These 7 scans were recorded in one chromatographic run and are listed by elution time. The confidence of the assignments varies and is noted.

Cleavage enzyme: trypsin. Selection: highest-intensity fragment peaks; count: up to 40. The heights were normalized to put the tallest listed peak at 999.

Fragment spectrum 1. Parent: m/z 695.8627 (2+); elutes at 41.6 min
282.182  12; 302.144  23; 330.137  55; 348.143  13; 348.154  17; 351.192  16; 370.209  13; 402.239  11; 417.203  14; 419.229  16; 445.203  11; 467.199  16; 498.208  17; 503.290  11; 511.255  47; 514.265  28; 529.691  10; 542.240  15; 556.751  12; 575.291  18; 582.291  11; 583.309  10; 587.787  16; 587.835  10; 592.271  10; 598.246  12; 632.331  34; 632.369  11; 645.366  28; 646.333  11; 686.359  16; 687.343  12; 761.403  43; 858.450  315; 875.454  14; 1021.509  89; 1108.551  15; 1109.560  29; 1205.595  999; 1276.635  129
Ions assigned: 575.291 y5 | 761.403 y7 | 858.450 y8 | 1021.509 y9 | 511.255 y9++ | 1108.551 y10 | 1205.595 y11 | 1276.635 y12 | 282.182 b3 | 514.265 b5-H2O | 686.359 parent-H2O++ | 348.154 PSY internal | 445.203 PSYP internal | 542.240 PSVEE internal | 1109.560 y10 isotope
Suggested sequence: IAPSYPSVEELGK as its M+1 isotope
Est. probability: 99%
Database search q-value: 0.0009; Precursor neutral mass: 1389.711 Da (M+1 peak)

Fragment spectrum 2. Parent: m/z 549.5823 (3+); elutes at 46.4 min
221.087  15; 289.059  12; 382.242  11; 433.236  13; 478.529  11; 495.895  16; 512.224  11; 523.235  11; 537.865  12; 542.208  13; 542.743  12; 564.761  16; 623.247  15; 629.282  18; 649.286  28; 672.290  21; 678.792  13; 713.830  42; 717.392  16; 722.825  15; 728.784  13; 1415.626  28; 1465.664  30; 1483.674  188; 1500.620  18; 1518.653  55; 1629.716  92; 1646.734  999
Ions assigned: 433.236 y5 | 717.392 y8 | 713.830 y14++ | 1483.674 y15 | 221.087 b2 | 1500.620 b15 | 1465.664 y15-H2O | 1646.734 parent
Suggested sequence: YGGLEPFQNAVAGTGK, carrying a calcium ion in place of two protons (+37.947 Da) at an undetermined site
Est. probability: 40%
Also possible: something unlisted - 60%
Precursor neutral mass: 1645.725 Da

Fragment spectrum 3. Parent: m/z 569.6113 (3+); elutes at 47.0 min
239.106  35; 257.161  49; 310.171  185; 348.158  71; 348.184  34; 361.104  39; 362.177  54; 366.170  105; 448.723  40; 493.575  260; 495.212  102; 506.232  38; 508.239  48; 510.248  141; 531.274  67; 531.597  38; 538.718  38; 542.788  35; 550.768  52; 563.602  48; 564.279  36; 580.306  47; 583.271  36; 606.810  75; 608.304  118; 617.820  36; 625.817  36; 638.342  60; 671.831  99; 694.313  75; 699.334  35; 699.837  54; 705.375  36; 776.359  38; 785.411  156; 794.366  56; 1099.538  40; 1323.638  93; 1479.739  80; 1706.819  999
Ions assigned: 310.171 y2 | 510.248 y4 | 638.342 y5 | 785.411 y6 | 1099.538 y9 | 606.810 y10++ | 493.575 y12+++ | 366.170 b3 | 495.212 b4 | 608.304 b5 | 794.366 b7 | 699.334 b12++ | 448.723 y7-NH3++ | 506.232 y8-NH3++ | 1323.638 y11-H2O | 348.158 b3-H2O | 239.106 b4-H2O++ | 776.359 b7-H2O | 625.817 b11-H2O++ | 580.306 a5 | 563.602 parent-H2O+++ | 1706.819 parent | 699.837 b12++ isotope
Suggested sequence: DLHELADQFKAEYK
Est. probability: 99%
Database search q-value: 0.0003; Precursor neutral mass: 1705.812 Da

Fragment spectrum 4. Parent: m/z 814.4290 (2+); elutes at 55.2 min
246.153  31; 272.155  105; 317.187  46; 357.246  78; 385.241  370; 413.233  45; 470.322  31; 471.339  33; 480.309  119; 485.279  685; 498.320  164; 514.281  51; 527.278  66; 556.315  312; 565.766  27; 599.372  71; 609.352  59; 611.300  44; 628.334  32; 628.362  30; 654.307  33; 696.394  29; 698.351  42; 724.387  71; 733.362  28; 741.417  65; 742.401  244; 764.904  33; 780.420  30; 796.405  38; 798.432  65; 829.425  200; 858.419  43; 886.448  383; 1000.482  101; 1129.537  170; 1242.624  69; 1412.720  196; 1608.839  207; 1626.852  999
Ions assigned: 246.153 y2 | 317.187 y3 | 485.279 y5 | 556.315 y6 | 742.401 y7 | 829.425 y8 | 886.448 y9 | 1000.482 y10 | 1129.537 y11 | 1242.624 y12 | 1412.720 y14 | 272.155 b3 | 385.241 b4 | 498.320 b5 | 741.417 b7 | 798.432 b8 | 698.351 y14-NH3++ | 480.309 b5-H2O | 609.352 b6-H2O | 724.387 b7-NH3 | 780.420 b8-H2O | 357.246 a4 | 1626.852 parent
Suggested sequence: TIGLIENGSWAPAAAR as its M+1 isotope
Est. probability: 99%
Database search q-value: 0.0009; Precursor neutral mass: 1626.843 Da (M+1 peak)

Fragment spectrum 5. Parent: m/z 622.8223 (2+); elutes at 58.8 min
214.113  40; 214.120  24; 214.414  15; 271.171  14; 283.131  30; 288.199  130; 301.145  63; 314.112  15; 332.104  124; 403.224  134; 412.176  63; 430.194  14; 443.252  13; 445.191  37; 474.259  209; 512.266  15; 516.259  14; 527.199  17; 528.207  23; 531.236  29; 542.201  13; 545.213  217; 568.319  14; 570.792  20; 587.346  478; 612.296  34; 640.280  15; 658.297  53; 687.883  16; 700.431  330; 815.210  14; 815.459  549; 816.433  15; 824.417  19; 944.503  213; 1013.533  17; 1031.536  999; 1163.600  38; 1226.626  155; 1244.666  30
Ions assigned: 288.199 y2 | 403.224 y3 | 474.259 y4 | 587.346 y5 | 700.431 y6 | 815.459 y7 | 944.503 y8 | 1031.536 y9 | 516.259 y9++ | 214.120 b2 | 301.145 b3 | 430.194 b4 | 545.213 b5 | 658.297 b6 | 271.171 y2-NH3 | 1013.533 y9-H2O | 412.176 b4-H2O | 527.199 b5-H2O | 640.280 b6-H2O | 824.417 b8-H2O | 332.104 SED internal | 445.191 SEDI internal
Suggested sequence: [Carbamidomethyl]-GVSEDILADLR
Est. probability: 70%
Also possible: something unlisted - 30%
Precursor neutral mass: 1243.630 Da

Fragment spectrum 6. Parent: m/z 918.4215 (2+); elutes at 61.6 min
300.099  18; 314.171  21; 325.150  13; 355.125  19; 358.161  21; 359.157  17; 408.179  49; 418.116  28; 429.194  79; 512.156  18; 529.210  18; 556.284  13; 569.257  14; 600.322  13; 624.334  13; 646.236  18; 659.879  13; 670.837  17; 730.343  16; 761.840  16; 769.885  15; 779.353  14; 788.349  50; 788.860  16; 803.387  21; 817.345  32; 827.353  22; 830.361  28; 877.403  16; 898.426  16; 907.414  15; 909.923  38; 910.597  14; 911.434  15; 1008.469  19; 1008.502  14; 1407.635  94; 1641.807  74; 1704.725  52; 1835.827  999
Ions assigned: 408.179 y3 | 1407.635 y12 | 761.840 y13++ | 314.171 b3 | 429.194 b4 | 788.349 b14++ | 1704.725 b15 | 803.387 y7-H2O | 817.345 y14-H2O++ | 779.353 b14-H2O++ | 909.923 parent-NH3++ | 1835.827 parent | 358.161 LED internal
Suggested sequence: ALEDPSSEWGDKIM[Oxidation]EL
Est. probability: 70%
Also possible: something unlisted - 30%
Precursor neutral mass: 1834.828 Da

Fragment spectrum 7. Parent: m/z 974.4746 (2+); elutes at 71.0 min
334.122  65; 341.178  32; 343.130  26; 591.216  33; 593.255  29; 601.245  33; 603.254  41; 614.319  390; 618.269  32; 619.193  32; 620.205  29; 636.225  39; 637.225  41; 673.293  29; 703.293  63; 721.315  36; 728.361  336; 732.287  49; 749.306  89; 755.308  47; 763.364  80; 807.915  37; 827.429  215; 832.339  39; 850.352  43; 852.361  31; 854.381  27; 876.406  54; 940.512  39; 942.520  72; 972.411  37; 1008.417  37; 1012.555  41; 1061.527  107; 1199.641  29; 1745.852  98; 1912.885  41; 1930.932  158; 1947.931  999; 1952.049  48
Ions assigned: 614.319 y5 | 728.361 y6 | 827.429 y7 | 940.512 y8 | 807.915 y15++ | 1745.852 y16 | 334.122 b3 | 636.225 b6 | 749.306 b7 | 850.352 b8 | 1008.417 b10 | 619.193 b6-NH3 | 732.287 b7-NH3 | 832.339 b8-H2O | 721.315 a7 | 1947.931 parent
Suggested sequence: MAMMNGLTSAIVNPNDLR
Est. probability: 99%
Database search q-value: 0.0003; Precursor neutral mass: 1946.935 Da